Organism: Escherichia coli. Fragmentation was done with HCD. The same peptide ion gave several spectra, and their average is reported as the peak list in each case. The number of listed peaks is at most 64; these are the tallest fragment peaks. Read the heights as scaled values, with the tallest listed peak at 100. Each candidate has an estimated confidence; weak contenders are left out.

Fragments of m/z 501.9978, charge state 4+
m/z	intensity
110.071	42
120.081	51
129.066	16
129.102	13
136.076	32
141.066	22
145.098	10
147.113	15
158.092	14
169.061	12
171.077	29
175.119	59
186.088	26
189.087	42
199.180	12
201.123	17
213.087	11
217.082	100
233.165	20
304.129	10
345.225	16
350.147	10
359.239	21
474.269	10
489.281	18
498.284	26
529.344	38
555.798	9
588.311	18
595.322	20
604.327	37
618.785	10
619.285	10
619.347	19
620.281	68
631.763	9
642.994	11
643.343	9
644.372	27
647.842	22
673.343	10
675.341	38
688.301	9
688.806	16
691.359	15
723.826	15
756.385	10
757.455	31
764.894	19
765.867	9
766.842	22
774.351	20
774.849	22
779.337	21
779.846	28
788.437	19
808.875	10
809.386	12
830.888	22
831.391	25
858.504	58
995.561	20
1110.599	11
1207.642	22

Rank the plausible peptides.
M[Oxidation]TDLFSSPDHTLDALGLR
Confidence in the match: 0.99

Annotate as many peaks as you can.
H immonium 110.071, F immonium 120.081, y1-NH3+ 158.092, y1+ 175.119, internal-TD-CO 189.087, internal-PD 213.087, internal-TD 217.082, y3+ 345.225, internal-PDH 350.147, y9-H2O++ 489.281, y9++ 498.284, y5+ 529.344, y10++ 555.798, y11-H2O++ 595.322, y11++ 604.327, y6+ 644.372, y12++ 647.842, y13++ 691.359, y14-NH3++ 756.385, y7+ 757.455, y14++ 764.894, b15++ 830.888, b8-CH4SO+ 831.391, y8+ 858.504, y9+ 995.561, y10+ 1110.599, y11+ 1207.642

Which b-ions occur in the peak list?
b15.

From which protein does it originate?
Sulfur carrier protein TusA (tusA, P0A890), residues 1 to 18.

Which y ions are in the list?
y1, y3, y5, y6, y7, y8, y9, y10, y11, y12, y13 and y14.